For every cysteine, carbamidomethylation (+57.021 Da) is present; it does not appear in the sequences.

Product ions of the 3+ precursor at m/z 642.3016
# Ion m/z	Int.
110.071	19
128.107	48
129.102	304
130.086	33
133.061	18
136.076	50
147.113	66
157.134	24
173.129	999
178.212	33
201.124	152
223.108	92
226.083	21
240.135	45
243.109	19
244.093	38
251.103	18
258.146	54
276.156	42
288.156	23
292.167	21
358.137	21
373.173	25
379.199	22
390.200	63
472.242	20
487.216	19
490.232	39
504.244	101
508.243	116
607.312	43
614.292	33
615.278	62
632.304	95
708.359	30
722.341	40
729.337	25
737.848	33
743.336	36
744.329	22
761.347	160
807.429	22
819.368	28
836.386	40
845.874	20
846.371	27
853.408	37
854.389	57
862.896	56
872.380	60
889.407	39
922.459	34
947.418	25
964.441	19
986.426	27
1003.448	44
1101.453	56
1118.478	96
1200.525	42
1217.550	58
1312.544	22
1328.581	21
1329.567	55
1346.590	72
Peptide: SISYKEVN[Deamidated]NQEQNNEK 0.98
Share of listed intensity explained: 88%
Residues whose order the peaks leave open: S1-I2
Assigned peaks:
| m/z | ion |
|---|---|
| 173.129 | a2 |
| 129.102 | y1-18 |
| 761.347 | y6 |
| 201.124 | b2 |
| 508.243 | int. SYKE |
| 504.244 | y4 |
| 1118.478 | y9 |
| 632.304 | y5 |
| 223.108 | int. SY-28 |
| 1346.590 | y11 |
| 147.113 | y1 |
| 390.200 | y3 |
| 615.278 | y5-17 |
| 872.380 | y7-17 |
| 1217.550 | y10 |
| 854.389 | y14-17(2+) |
| 1101.453 | y9-17 |
| 862.896 | y14(2+) |
| 1329.567 | y11-17 |
| 258.146 | y2-18 |
| 136.076 | imm. Y |
| 1003.448 | y8 |
| 1200.525 | y10-17 |
| 276.156 | y2 |
| 889.407 | y7 |
| 244.093 | int. NE |
| 743.336 | y6-18 |
| 922.459 | b8 |
| 737.848 | y12(2+) |
| 614.292 | y5-18 |
| 130.086 | y1-17 |
| 708.359 | b6 |
| 819.368 | y13(2+) |
| 986.426 | y8-17 |
| 729.337 | y12-17(2+) |
| 373.173 | y3-17 |
| 288.156 | b3 |
| 379.199 | int. SYK |
| 807.429 | b7 |
| 744.329 | y6-17 |
| 226.083 | int. NE-18 |
| 1328.581 | y11-18 |
| 292.167 | int. YK |
| 358.137 | int. N[Deamidated]NQ |
| 472.242 | int. KEVN[Deamidated] |
| 487.216 | y4-17 |
| 243.109 | int. NQ |
| 251.103 | int. SY |

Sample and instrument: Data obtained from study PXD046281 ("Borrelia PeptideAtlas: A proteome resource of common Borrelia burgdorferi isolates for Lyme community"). Sample from Borreliella burgdorferi. Experimental condition: run type: fraction series; strain: B31-5A4; extract: total proteome, high pH reversed-phase fractionation; fraction: fraction 6.